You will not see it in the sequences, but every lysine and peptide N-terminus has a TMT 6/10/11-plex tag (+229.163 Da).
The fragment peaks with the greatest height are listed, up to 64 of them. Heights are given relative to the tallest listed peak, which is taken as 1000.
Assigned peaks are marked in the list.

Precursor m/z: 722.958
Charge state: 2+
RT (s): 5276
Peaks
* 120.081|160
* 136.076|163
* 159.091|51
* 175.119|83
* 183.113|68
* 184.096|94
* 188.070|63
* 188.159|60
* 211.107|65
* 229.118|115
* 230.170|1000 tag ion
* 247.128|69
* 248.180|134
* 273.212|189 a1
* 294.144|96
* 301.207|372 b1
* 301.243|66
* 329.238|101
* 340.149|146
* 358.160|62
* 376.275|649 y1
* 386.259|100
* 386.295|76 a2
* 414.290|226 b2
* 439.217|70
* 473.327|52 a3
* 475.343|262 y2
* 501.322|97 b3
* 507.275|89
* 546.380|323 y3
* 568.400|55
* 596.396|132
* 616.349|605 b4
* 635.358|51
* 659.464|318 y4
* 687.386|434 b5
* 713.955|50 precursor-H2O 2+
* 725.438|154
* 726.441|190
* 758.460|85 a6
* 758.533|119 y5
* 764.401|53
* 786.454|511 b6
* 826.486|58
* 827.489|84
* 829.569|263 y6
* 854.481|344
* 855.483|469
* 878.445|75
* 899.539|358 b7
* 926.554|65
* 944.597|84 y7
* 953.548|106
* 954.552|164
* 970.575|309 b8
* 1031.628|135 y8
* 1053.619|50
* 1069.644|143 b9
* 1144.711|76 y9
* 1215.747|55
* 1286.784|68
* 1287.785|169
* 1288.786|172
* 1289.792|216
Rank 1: ALSDAVLAVK
Estimated probability: 99%
Runners-up: none found
Formula: C60[13C]8H119N13[15N]2O18
Monoisotopic mass: 1443.9067 Da
Intensity explained: 60%
Bonds covered: 9 of 9
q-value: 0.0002
Organism: Drosophila melanogaster
Observed mass: 1443.901 Da
Residues whose order the peaks leave open: none

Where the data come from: Sample organism: Drosophila melanogaster. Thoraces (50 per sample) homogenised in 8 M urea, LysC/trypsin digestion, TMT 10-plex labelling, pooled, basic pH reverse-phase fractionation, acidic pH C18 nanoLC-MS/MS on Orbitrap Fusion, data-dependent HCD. Sample details: run type: fraction series; strain: w1118; material: thorax (skeletal muscle), male; mixed conditions: age 1 week and 8 weeks; fraction: 2. Proteolysis: trypsin. Spectra from Orbitrap Fusion, fragmentation method HCD.